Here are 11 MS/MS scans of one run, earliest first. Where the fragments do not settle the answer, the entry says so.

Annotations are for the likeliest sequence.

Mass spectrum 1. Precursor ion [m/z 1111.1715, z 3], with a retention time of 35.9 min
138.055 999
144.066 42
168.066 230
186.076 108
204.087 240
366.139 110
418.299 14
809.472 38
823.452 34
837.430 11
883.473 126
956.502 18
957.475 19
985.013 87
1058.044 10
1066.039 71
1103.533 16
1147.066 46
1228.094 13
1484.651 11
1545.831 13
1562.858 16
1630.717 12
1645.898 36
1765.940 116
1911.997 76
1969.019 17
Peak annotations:
b1+ +(tmtpro)-L 418.299
b4+ +YLD 809.472
ox HexNAc fragment 138.055
ox HexNAc fragment 144.066
ox HexNAc-2H2O 168.066
ox HexNAc-H2O 186.076
ox HexNAc 204.087
ox HexHexNAc 366.139
Y1++ 883.473
Y1+Fuc++ 956.502
Y2++ 985.013
Y2+Fuc++ 1058.044
Y3++ 1066.039
Y4++ 1147.066
Y5++ 1228.094
Y0+ 1562.858
Y1+ 1765.940
Y1+Fuc+ 1911.997
Y2+ 1969.019
Top hit: (tmtpro)-LYLDHNN(HexNAc4Hex5Fuc1)LTR [good, 90%]

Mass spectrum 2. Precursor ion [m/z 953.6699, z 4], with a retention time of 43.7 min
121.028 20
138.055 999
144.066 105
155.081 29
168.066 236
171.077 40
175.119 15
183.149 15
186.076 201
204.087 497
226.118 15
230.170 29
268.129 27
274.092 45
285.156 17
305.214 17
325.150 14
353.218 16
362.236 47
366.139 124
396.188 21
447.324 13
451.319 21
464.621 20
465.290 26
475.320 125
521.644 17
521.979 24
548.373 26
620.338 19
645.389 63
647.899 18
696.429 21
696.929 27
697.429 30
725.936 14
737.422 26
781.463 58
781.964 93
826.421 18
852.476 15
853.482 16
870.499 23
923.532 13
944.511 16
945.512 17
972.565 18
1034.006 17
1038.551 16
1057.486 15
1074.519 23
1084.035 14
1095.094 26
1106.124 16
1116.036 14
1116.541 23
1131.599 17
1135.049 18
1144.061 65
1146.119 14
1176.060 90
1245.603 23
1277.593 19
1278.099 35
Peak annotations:
y1+ +R 175.119
b1+ +(tmtpro)-G 362.236
b5+ 826.421
b7+ +C(cam)A 1057.486
y9-NH3+ 1074.519
ox HexNAc fragment 138.055
ox HexNAc fragment 144.066
ox HexNAc-2H2O 168.066
ox HexNAc-H2O 186.076
ox HexNAc 204.087
ox HexHexNAc 366.139
Y1++ 1176.060
Y2++ 1277.593
intact tag 305.214
Y2++ iso1 1278.099
Top hit: (tmtpro)-GTFTDC(cam)ALAN(HexNAc5Hex4)M(ox)TEQIR [good, 90%]

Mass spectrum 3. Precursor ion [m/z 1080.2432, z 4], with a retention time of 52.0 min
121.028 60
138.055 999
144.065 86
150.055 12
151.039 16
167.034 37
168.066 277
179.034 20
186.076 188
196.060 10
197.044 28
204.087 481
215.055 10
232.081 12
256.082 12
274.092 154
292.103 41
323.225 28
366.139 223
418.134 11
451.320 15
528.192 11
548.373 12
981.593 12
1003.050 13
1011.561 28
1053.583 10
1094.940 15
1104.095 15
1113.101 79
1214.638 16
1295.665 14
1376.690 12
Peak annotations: -
Top hit: no peptide assigned

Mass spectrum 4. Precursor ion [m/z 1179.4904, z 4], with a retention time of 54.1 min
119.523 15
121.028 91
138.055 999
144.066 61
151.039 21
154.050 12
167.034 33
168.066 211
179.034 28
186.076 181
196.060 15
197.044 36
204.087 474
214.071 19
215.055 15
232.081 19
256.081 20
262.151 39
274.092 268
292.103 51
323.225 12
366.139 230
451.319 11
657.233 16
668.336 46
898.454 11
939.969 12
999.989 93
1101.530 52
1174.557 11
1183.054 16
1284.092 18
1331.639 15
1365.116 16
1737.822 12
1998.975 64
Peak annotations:
y2+ +SR 262.151
y6+ 668.336
y10+ 1101.530
ox HexNAc fragment 138.055
ox HexNAc fragment 144.066
ox HexNAc-2H2O 168.066
ox HexNAc-H2O 186.076
ox HexNAc 204.087
ox NeuAc-H2O 274.092
ox NeuAc 292.103
ox HexHexNAc 366.139
ox HexHexNAcNeuAc 657.233
Y0++ 898.454
Y1++ 999.989
Y2+Fuc++ 1174.557
Y1+ 1998.975
Top hit: (tmtpro)-FENQTGFPPPDSR with an N-glycan of about 2919 Da, composition not settled [good, 90%]

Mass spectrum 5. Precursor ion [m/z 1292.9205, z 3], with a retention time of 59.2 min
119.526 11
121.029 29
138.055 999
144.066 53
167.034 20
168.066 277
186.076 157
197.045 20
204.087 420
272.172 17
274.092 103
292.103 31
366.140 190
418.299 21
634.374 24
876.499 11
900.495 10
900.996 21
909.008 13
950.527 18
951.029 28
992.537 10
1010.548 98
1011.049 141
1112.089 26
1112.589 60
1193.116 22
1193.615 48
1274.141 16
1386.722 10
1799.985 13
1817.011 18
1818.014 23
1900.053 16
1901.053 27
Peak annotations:
y2+ +PR 272.172
b1+ +(tmtpro)-I 418.299
b3+ +TD 634.374
b5+ +IE 876.499
ox HexNAc fragment 138.055
ox HexNAc fragment 144.066
ox HexNAc-2H2O 168.066
ox HexNAc-H2O 186.076
ox HexNAc 204.087
ox NeuAc-H2O 274.092
ox NeuAc 292.103
ox HexHexNAc 366.140
Y0++ 909.008
Y1++ 1010.548
Y2++ 1112.089
Y3++ 1193.116
Y4++ 1274.141
Y0+ 1817.011
Y1++ iso1 1011.049
Y2++ iso1 1112.589
Y3++ iso1 1193.615
Y0+ iso1 1818.014
Top hit: (tmtpro)-ITDIENGSLANIPR with an N-glycan of about 2060 Da, composition not settled [good, 90%]

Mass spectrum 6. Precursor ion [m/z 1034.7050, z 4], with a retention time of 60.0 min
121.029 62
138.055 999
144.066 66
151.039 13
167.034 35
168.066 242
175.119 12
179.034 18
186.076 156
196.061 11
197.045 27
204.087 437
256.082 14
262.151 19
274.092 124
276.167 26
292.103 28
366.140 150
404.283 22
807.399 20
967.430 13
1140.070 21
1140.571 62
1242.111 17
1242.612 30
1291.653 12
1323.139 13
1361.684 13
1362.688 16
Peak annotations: -
Top hit: unknown

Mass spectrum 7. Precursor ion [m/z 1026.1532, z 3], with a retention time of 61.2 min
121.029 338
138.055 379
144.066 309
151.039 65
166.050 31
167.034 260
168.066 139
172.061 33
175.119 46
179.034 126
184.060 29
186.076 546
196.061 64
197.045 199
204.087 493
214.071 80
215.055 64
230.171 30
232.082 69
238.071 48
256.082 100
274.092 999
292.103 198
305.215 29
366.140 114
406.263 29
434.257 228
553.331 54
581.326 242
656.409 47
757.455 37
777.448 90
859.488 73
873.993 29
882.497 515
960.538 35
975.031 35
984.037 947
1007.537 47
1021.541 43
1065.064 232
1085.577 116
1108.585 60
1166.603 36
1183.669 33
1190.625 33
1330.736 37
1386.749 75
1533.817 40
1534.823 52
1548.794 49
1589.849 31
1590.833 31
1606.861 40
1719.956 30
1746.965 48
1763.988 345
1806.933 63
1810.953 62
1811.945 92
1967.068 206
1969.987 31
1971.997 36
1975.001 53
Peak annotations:
y1+ +R 175.119
y6+ 656.409
y7+ +T 757.455
y11+ 1183.669
y12+ +F 1330.736
b1+ +(tmtpro)-E 434.257
b2+ +F 581.326
b4+ +PV 777.448
b6+ +TE 1007.537
b7+ +T 1108.585
a1+ 406.263
a2+ 553.331
ox HexNAc fragment 138.055
ox HexNAc fragment 144.066
ox HexNAc-2H2O 168.066
ox HexNAc-H2O 186.076
ox HexNAc 204.087
ox NeuAc-H2O 274.092
ox NeuAc 292.103
ox HexHexNAc 366.140
Y0++ 882.497
Y1++ 984.037
Y0+ 1763.988
Y1+ 1967.068
intact tag 305.215
Top hit: (tmtpro)-EFPVTETPLVTAR and O-linked sugar of composition HexNAc2Hex2NeuAc2 (+1312.455 Da), position not fixed by the fragments [good, 90%]

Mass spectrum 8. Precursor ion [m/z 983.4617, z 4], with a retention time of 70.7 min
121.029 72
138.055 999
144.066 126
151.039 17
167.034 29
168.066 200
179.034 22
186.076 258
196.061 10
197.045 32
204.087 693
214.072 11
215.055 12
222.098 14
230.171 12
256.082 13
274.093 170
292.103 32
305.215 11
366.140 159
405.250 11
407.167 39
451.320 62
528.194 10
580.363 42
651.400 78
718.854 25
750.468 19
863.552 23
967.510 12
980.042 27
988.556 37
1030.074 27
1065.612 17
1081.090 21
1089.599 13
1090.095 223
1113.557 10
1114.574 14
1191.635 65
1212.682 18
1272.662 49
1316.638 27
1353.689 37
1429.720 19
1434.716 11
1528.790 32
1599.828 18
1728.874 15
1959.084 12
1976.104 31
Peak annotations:
y1+ +K(tmtpro) 451.320
y2+ +E 580.363
y3+ +A 651.400
y4+ +V 750.468
y5+ +L 863.552
y7+ +SD 1065.612
y8+ +F 1212.682
b7+ 1113.557
ox HexNAc fragment 138.055
ox HexNAc fragment 144.066
ox HexNAc-2H2O 168.066
ox HexNAc-H2O 186.076
ox HexNAc 204.087
ox NeuAc-H2O 274.093
ox NeuAc 292.103
ox HexHexNAc 366.140
ox Hex2HexNAc 528.194
Y0++ 988.556
Y1++ 1090.095
Y2++ 1191.635
Y3++ 1272.662
Y4++ 1353.689
Y5++ 1434.716
Y0+ 1976.104
intact tag 305.215
Top hit: (tmtpro)-N(HexNAc5Hex4NeuAc1)MTLFSDLVAEK(tmtpro) [good, 90%]

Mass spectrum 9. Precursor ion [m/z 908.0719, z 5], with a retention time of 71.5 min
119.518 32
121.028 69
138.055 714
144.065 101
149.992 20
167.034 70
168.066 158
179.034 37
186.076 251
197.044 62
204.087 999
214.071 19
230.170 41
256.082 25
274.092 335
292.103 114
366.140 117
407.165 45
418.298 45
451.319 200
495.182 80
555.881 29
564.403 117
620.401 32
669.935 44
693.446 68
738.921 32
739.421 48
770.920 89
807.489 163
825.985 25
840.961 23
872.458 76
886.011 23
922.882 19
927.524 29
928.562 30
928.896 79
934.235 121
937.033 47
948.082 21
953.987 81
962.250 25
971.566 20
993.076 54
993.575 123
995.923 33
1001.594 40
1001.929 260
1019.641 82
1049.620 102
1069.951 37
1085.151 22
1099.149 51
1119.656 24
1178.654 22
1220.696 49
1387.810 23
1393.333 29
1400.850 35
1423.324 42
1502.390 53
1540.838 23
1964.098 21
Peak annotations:
y1+ +K(tmtpro) 451.319
y2+ +L 564.403
y3+ +E 693.446
y4+ +N 807.489
y6+ +LV 1019.641
b1+ +(tmtpro)-I 418.298
b4++ +FLK(tmtpro) 555.881
b5++ +E 620.401
b6++ +V 669.935
b11++ 948.082
b9-H2O++ 825.985
ox HexNAc fragment 138.055
ox HexNAc fragment 144.065
ox HexNAc-2H2O 168.066
ox HexNAc-H2O 186.076
ox HexNAc 204.087
ox NeuAc-H2O 274.092
ox NeuAc 292.103
ox HexHexNAc 366.140
Y0+++ 934.235
Y1+++ 1001.929
Y0++ 1400.850
Y1++ 1502.390
Top hit: (tmtpro)-IFLK(tmtpro)EVN(HexNAc4Hex3Fuc1NeuAc1)DTLLVNELK(tmtpro) [good, 90%]

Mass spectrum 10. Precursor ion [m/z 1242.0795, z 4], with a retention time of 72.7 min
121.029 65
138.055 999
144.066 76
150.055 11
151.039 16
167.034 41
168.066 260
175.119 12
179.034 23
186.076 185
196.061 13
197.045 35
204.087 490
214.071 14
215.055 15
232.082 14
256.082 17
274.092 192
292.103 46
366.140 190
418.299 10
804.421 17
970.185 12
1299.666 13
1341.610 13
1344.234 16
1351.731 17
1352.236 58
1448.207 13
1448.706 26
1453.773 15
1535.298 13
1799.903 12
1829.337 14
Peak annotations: -
Top hit: no reliable match

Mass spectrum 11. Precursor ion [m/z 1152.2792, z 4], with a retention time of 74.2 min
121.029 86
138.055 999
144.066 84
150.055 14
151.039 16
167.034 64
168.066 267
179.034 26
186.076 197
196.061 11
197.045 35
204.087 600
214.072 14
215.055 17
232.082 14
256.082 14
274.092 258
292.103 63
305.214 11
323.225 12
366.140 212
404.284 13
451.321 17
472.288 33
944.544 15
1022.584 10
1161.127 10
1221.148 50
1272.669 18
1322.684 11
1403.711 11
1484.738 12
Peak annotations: -
Top hit: none found

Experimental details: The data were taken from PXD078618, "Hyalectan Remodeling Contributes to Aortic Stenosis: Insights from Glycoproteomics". The sample is from Homo sapiens. Guanidine HCl extracts of valve leaflets; reduction, alkylation, trypsin/LysC digestion, C18 cleanup, TMTpro 16plex labelling, HILIC-Z glycopeptide enrichment into 16 fractions; nanoLC C18 on Orbitrap Ascend with HCD-alt-EThcD. The sample: material: aortic valve leaflet; extract: guanidine HCl extract, glycopeptide enriched (HILIC-Z); multiplexed groups: control valve, noncalcified and calcified regions of diseased valve, pooled reference. Digest: trypsin. The instrument in this experiment was Orbitrap Ascend; ions were fragmented by HCD.